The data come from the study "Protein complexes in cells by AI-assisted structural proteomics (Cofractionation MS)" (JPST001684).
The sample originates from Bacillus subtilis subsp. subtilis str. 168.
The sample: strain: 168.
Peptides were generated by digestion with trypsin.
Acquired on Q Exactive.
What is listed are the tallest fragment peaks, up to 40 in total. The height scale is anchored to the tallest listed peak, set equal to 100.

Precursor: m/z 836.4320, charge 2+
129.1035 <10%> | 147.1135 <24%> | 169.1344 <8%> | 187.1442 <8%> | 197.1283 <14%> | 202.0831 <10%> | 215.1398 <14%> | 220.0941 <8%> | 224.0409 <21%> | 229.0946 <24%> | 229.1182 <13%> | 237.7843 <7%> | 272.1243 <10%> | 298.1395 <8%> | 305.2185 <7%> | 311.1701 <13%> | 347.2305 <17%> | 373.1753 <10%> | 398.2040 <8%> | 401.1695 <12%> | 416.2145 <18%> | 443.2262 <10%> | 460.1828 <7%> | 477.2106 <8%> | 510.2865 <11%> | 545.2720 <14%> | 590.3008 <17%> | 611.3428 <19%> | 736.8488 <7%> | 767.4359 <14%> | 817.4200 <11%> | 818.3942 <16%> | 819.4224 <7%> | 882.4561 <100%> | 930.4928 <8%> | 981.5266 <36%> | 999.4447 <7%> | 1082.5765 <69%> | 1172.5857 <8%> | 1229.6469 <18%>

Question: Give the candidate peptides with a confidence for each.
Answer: LTNNFTVN[Deamidated]GVTYSIK (confidence 99%)

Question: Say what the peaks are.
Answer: y1 147.1135, y3 347.2305, y5 611.3428, y7 767.4359, y8 882.4561, y9 981.5266, y10 1082.5765, y11 1229.6469, b2 215.1398, b4 443.2262, b5 590.3008, y1-H2O 129.1035, b2-H2O 197.1283, b3-H2O 311.1701, a2 187.1442, int. NN 229.0946, int. VN[Deamidated]G 272.1243, int. TVN[Deamidated]G 373.1753, int. TNNF 477.2106